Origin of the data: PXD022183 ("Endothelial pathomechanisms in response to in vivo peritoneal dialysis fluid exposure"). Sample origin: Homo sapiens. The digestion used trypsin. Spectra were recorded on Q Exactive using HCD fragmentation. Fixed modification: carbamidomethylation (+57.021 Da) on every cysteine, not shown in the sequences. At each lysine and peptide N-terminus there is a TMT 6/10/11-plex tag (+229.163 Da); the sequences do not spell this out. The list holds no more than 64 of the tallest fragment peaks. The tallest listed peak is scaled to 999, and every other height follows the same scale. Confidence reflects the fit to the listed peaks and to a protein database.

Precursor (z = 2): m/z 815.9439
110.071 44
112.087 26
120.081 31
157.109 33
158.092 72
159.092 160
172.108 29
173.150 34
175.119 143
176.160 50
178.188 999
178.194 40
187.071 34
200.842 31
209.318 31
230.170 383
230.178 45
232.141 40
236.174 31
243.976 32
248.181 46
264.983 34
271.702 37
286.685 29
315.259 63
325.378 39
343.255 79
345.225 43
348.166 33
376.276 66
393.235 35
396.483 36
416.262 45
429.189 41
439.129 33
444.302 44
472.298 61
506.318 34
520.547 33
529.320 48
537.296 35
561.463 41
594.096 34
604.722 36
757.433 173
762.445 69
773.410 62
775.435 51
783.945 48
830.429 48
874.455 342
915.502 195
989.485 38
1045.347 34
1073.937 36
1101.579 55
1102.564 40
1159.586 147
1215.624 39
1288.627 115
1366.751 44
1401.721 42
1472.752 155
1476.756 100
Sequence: LEGLDTGWNALGR [secure, 99%]
Modifications: only the fixed ones
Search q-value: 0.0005
From protein: Spectrin beta chain, erythrocytic (SPTB, P11277)
Residues: 1143-1155
Species: Homo sapiens
Order taken from the database: none
Identified fragments: immonium R-17 (112.087) | y1-18 (157.109) | y1-17 (158.092) | immonium W (159.092) | y1 (175.119) | cleaved tag (230.170) | y2 (232.141) | a1 (315.259) | b1 (343.255) | y3 (345.225) | y4 (416.262) | int(GWNA) (429.189) | a2 (444.302) | b2 (472.298) | b3 (529.320) | b5 (757.433) | y7 (773.410) | y8 (874.455) | b7 (915.502) | y9 (989.485) | b8 (1101.579) | y10 (1102.564) | y11 (1159.586) | b9 (1215.624) | y12 (1288.627)